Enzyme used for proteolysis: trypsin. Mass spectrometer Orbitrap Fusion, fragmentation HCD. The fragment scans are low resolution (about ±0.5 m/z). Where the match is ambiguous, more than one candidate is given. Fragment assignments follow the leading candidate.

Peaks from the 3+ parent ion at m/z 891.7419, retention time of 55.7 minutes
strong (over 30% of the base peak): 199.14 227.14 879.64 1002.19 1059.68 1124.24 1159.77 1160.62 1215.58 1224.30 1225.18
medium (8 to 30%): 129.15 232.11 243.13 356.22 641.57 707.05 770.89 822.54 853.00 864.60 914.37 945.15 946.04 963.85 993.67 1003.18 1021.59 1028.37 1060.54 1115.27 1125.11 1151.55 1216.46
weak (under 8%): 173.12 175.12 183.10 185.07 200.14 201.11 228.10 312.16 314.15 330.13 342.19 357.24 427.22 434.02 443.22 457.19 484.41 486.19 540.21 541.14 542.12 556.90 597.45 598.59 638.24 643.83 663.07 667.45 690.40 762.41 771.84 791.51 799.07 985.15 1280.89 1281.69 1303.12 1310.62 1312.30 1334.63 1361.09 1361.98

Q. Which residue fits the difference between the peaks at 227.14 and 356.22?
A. Subtraction gives 129.08, which matches the residue mass of glutamate (E) (129.04).

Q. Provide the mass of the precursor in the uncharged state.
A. The neutral mass is 2672.204 Da, from (m/z − 1.00728) × 3.

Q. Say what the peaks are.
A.
175.12 → y1
199.14 → a2
227.14 → b2
232.11 → y2
330.13 → y3-NH3
356.22 → b3
357.24 → b3 M+1
427.22 → b4
484.41 → y8^2
486.19 → y4-NH3
641.57 → y11^2
707.05 → y12^2
770.89 → y13^2
822.54 → y14^2
879.64 → y15^2
945.15 → y16^2 or b17-H2O^2
1002.19 → y17^2
1059.68 → y18^2
1124.24 → y19^2
1159.77 → y20^2
1224.30 → y21^2

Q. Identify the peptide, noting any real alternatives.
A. LIEAEDNMNCQMSNITVTYRDGR
Assignment confidence: very strong, 99%
Other possibilities: none

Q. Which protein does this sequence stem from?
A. Small nuclear ribonucleoprotein Sm D3 (Snrpd3, P62320), residues 32 to 54.

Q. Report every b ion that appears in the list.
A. b2, b3 and b4.

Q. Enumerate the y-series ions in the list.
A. y1, y2, y8, y11, y12, y13, y14, y15, y17, y18, y19, y20 and y21.

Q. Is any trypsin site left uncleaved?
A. 1 missed, following R20.